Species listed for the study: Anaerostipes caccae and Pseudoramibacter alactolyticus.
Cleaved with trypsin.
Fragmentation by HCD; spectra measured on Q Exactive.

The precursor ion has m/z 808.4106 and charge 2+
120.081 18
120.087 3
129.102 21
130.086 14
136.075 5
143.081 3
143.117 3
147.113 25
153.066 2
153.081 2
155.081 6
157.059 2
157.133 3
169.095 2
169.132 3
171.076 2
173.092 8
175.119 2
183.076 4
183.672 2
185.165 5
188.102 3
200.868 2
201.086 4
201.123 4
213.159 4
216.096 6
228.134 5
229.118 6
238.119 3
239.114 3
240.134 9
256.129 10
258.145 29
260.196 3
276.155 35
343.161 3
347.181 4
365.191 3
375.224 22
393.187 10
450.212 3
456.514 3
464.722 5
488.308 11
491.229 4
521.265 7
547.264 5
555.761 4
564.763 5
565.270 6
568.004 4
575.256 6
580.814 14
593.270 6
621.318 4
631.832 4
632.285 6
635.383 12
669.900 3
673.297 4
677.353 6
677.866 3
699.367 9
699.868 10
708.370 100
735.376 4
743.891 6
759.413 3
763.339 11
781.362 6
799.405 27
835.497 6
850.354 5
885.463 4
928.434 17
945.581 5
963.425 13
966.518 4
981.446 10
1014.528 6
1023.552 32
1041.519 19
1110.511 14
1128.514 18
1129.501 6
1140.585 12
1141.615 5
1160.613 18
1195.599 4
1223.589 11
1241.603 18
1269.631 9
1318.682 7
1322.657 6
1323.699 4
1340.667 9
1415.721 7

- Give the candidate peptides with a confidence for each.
  #1 EAPGTHGMSIFLVEK [almost certain]

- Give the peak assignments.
  120.081 -> F immonium; 129.102 -> y1-H2O; 130.086 -> y1-NH3; 147.113 -> y1; 155.081 -> int(PG); 169.095 -> int(AP); 173.092 -> a2; 183.076 -> b2-H2O; 185.165 -> int(LV-CO); 201.086 -> b2; 201.123 -> int(SI); 213.159 -> int(LV); 229.118 -> int(VE); 238.119 -> int(PGT-H2O); 239.114 -> int(TH); 256.129 -> int(PGT); 258.145 -> y2-H2O; 276.155 -> y2; 375.224 -> y3; 393.187 -> int(PGTH); 450.212 -> int(PGTHG); 488.308 -> y4; 491.229 -> b10++; 555.761 -> b11-H2O++; 564.763 -> b11++; 565.270 -> a6; 575.256 -> b6-H2O; 580.814 -> y10++; 593.270 -> b6; 632.285 -> b7-H2O; 635.383 -> y5; 699.367 -> y13-H2O++; 699.868 -> y13-NH3++; 708.370 -> y13++; 735.376 -> y14-NH3++; 743.891 -> y14++; 799.405 -> prec-H2O++; 835.497 -> y7; 850.354 -> b9-H2O; 963.425 -> b10-H2O; 981.446 -> b10; 1023.552 -> y9; 1110.511 -> b11-H2O; 1128.514 -> b11; 1160.613 -> y10; 1223.589 -> b12-H2O; 1241.603 -> b12; 1318.682 -> y12; 1322.657 -> b13-H2O; 1340.667 -> b13; 1415.721 -> y13